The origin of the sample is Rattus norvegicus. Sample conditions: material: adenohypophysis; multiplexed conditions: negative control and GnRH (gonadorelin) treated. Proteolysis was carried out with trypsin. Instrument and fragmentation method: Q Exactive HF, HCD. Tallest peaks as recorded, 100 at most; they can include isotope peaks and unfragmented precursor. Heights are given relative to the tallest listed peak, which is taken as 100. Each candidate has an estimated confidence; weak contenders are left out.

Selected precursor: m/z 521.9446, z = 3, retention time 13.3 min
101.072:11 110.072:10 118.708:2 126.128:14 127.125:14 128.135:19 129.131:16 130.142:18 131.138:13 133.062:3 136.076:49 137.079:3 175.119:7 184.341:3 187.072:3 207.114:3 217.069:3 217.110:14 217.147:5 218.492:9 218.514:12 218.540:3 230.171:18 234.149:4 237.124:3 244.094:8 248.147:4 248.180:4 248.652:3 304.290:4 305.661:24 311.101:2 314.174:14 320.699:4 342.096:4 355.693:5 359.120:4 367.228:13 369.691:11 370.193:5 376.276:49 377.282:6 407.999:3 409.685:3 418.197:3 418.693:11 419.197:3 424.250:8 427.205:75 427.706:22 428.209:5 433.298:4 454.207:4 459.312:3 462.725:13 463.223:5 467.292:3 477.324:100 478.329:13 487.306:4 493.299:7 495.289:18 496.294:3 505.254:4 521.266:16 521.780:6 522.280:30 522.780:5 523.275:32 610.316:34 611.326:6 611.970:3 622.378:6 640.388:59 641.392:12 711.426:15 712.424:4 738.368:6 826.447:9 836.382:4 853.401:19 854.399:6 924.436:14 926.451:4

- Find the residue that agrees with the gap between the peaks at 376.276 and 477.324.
  Observed 101.048, residue mass 101.048, matched to threonine (T).

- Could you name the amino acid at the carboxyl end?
  K = lysine.

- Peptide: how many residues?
  Its length is 10 residues.

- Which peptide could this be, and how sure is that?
  [TMT6plex]-HGADQDAYTK[TMT6plex]
Certainty: 99%

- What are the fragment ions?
  477.324 y2
427.205 b6++
640.388 y3
376.276 y1
136.076 immonium Y
610.316 b4
305.661 b4++
427.706 b6++ 13C
853.401 b6
128.135 tag reporter
130.142 tag reporter
230.171 intact tag
495.289 b3
129.131 tag reporter
711.426 y4
127.125 tag reporter
924.436 b7
126.128 tag reporter
462.725 b7++
131.138 tag reporter
367.228 b1
478.329 y2 13C
641.392 y3 13C
369.691 b5++
418.693 b6-NH3++
101.072 immonium Q
110.072 immonium H
826.447 y5
424.250 b2
244.094 internal-DQ
377.282 y1 13C
738.368 b5
854.399 b6 13C
622.378 y3-H2O
428.209 b6++ 13C2
463.223 b7++ 13C
370.193 b5++ 13C
248.147 b3++
836.382 b6-NH3
359.120 internal-DQD
712.424 y4 13C
454.207 b7-NH3++
320.699 y3++
467.292 a3
418.197 b6-H2O++
459.312 y2-H2O
419.197 b6-NH3++ 13C
137.079 immonium Y 13C
187.072 internal-AD
496.294 b3 13C

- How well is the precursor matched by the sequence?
  Since the calculated m/z is 521.9438, the error works out to +1.6 ppm.

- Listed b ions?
  b1, b2, b3, b4, b5, b6 and b7.